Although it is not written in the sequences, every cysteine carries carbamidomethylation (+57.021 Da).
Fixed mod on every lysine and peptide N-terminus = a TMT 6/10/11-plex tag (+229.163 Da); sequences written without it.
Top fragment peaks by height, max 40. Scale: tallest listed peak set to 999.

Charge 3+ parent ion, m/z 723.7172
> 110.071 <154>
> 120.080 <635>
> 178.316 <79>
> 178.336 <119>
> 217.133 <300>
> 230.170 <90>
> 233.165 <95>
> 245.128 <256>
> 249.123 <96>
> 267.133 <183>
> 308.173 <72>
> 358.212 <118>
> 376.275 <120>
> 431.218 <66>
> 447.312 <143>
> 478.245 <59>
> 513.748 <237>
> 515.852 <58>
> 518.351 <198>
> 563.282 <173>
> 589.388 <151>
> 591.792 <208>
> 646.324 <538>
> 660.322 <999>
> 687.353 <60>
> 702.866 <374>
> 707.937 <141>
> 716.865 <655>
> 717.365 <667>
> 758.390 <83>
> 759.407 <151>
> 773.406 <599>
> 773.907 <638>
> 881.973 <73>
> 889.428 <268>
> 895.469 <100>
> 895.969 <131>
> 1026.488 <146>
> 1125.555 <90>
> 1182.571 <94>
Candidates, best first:
- GPSSEAMHVGHLIPFIFT - firm, 99%
Elemental formula: C98[13C]4H154N23[15N]O26S | Monoisotopic mass: 2168.1291 Da | Mass error: +0.3 ppm | Backbone bonds with an ion: 11 of 17 | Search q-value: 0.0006 | Species: Homo sapiens | Neutral mass: 2168.130 Da | Order taken from the database: G1-E5, P14-F15, F17-T18
Fragment matches:
y2	267.133
b5	687.353
b6	758.390
b7	889.428
b8	1026.488
b8(2+)	513.748
b9	1125.555
b9(2+)	563.282
b10	1182.571
b10(2+)	591.792
b11(2+)	660.322
b12(2+)	716.865
b13(2+)	773.406
b15(2+)	895.469
y2-H2O	249.123
int. PF-CO	217.133
int. PF	245.128
int. GHL	308.173
int. IPF	358.212
int. HVGH	431.218
H immonium	110.071
F immonium	120.080
whole tag	230.170
b12(2+)+i	717.365
b13(2+)+i	773.907
b15(2+)+i	895.969

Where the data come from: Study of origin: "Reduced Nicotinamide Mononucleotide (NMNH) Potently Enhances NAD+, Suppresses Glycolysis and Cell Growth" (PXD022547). The sample was taken from Homo sapiens. The sample: material: cultured cells. Digestion was done with trypsin. The mass spectrometer used was Orbitrap Fusion Lumos, with HCD as the fragmentation method.